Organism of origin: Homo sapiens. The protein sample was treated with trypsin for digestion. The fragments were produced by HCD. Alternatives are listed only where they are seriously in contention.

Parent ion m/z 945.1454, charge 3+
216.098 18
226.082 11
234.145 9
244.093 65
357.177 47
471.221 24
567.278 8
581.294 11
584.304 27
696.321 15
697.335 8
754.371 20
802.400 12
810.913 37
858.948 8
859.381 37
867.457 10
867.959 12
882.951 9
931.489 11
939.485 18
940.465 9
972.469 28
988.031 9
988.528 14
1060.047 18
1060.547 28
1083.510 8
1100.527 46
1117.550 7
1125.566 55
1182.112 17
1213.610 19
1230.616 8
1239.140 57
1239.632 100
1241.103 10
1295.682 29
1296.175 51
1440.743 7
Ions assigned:
216.098,a2
226.082,b2-H2O
234.145,y2
244.093,b2
357.177,b3
471.221,b4
567.278,b5-NH3
581.294,y5
584.304,b5
696.321,y6
754.371,b13(2+)
802.400,b14-NH3(2+)
810.913,b14(2+)
858.948,b15-NH3(2+)
859.381,y7
867.457,b15(2+)
867.959,b15(2+)+i
931.489,b16(2+)
972.469,y8
988.031,b17(2+)
988.528,b17(2+)+i
1060.047,y18(2+)
1060.547,b18-H2O(2+)
1083.510,y9-NH3
1100.527,y9
1125.566,y19(2+)
1182.112,y20(2+)
1213.610,y10
1230.616,y21-NH3(2+)
1239.140,y21(2+)
1239.632,y21(2+)+i
1295.682,y22(2+)
1296.175,y22(2+)+i
1440.743,y12
Match: NEINIMNQLSHVNLIQLYDAFESK
Reliability: very high, 99%
Monoisotopic mass: 2832.4116 Da; Matched intensity: 94%; Source protein: Myosin light chain kinase 3 (MYLK3, Q32MK0); Organism: Homo sapiens; Neutral mass: 2832.414 Da